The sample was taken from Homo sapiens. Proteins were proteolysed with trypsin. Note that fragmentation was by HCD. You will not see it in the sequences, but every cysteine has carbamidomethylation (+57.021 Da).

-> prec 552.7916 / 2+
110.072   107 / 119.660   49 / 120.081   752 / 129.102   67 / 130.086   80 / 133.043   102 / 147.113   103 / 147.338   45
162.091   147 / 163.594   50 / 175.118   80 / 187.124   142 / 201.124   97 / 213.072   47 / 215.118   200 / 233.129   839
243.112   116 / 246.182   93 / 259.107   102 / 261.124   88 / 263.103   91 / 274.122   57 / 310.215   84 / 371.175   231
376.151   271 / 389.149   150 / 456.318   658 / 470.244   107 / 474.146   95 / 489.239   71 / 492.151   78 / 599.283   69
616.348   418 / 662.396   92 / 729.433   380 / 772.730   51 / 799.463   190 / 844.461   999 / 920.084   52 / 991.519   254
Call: (+42.01)-AFDICPLVK
Assignment confidence: very strong
Mods: acetylation on the N-terminus
Elemental formula: C51H81N11O14S
Calculated mass: 1103.5685 Da
Mass error: +0.1 ppm
Bonds covered: 6 of 8
Order not fixed by the main ion series: A1-F2, P6-L7
Annotation:
110.072   107 = unknown / 119.660   49 = unknown / 120.081   752 = imm. F / 129.102   67 = y(1)-H2O / 130.086   80 = y(1)-NH3 / 133.043   102 = imm. C(cam) / 147.113   103 = y(1) / 147.338   45 = unknown
162.091   147 = unknown / 163.594   50 = unknown / 175.118   80 = unknown / 187.124   142 = unknown / 201.124   97 = unknown / 213.072   47 = unknown / 215.118   200 = unknown / 233.129   839 = a(2)
243.112   116 = b(2)-H2O / 246.182   93 = y(2) / 259.107   102 = unknown / 261.124   88 = b(2) / 263.103   91 = internal-FD / 274.122   57 = internal-IC / 310.215   84 = internal-PLV / 371.175   231 = internal-ICP
376.151   271 = b(3) / 389.149   150 = internal-DIC / 456.318   658 = y(4) / 470.244   107 = internal-CPLV / 474.146   95 = unknown / 489.239   71 = b(4) / 492.151   78 = unknown / 599.283   69 = unknown
616.348   418 = y(5) / 662.396   92 = unknown / 729.433   380 = y(6) / 772.730   51 = unknown / 799.463   190 = unknown / 844.461   999 = y(7) / 920.084   52 = unknown / 991.519   254 = unknown